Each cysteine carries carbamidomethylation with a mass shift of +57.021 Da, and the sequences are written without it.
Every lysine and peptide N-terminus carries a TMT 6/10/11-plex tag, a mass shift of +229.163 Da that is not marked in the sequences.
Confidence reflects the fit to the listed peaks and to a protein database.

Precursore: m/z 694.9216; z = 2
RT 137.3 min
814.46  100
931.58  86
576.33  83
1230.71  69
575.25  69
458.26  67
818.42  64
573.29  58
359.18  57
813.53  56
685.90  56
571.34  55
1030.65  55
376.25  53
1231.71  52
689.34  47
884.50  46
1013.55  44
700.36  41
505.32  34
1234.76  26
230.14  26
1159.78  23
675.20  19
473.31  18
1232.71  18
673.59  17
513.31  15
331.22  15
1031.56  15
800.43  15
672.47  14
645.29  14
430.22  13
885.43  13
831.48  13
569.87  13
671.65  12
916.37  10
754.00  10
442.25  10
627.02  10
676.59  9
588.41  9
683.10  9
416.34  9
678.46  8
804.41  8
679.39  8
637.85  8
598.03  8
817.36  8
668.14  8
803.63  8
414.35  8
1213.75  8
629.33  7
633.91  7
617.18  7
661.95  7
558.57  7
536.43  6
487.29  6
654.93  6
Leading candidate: EVIEIAEK (0.99)
Formula: C57[13C]8H111N11[15N]2O19
Calculated mass: 1387.8328 Da
Matched intensity: 55%
Backbone bonds with an ion: 7 of 7
Protein: Phytanoyl-CoA dioxygenase, peroxisomal (Phyh, P57093)
Protein positions: 303-310
Species: Rattus norvegicus
Order taken from the database: none
What each peak is: y1 = 376.25, y2 = 505.32, y3 = 576.33, y4 = 689.34, y5 = 818.42, y6 = 931.58, y7 = 1030.65, b1 = 359.18, b2 = 458.26, b3 = 571.34, b4 = 700.36, b5 = 813.53, b6 = 884.50, b7 = 1013.55, y2-H2O = 487.29, y5-H2O = 800.43, a1 = 331.22, a2 = 430.22, y4-NH3 or a4 = 672.47, parent-H2O^2+ = 685.90, b6 iso1 = 885.43, y7 iso1 = 1031.56

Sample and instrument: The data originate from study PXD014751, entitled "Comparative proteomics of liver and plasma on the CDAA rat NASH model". Sampled organism(s): Rattus norvegicus. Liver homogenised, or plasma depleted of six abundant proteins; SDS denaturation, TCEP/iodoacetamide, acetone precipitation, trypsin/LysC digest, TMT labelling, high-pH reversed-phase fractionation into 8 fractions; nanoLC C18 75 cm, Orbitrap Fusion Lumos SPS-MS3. Conditions of this sample: strain: Han Wistar (RjHan:WI); time: 12 weeks on diet; diet: CDAA and CSAA animals mixed in one TMT plex. Digestion: trypsin. Fragmentation by CID; spectra measured on Orbitrap Fusion Lumos. Expect fragment mass errors of up to 0.5 m/z.